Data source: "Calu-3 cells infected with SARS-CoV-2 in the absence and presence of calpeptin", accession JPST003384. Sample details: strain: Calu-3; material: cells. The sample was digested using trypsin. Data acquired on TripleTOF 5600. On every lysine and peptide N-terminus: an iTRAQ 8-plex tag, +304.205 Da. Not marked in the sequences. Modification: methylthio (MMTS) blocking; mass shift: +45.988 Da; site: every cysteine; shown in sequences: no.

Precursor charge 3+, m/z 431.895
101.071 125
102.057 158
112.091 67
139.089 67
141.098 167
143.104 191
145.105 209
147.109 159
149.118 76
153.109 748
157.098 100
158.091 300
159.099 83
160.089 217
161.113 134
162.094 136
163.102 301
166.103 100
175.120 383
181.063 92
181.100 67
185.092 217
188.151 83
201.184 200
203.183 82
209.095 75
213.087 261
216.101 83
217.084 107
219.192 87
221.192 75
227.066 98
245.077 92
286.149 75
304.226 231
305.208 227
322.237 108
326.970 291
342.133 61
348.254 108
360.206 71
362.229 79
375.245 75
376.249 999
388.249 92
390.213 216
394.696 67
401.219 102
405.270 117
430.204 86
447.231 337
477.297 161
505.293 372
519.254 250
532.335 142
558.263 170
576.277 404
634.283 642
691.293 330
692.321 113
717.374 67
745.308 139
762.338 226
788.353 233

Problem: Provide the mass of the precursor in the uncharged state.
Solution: The neutral mass is 1292.663 Da, from (m/z − 1.00728) × 3.

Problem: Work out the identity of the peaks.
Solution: 101.071: imm(Q); 102.057: imm(E); 158.091: y1-NH3; 175.120: y1; 286.149: y2-NH3; 390.213: y3; 405.270: a1; 519.254: y4; 532.335: b2; 634.283: y5; 745.308: y6-NH3; 762.338: y6

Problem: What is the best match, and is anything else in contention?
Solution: QVQDESQR (confident)

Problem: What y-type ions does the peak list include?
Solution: y1, y3, y4, y5 and y6.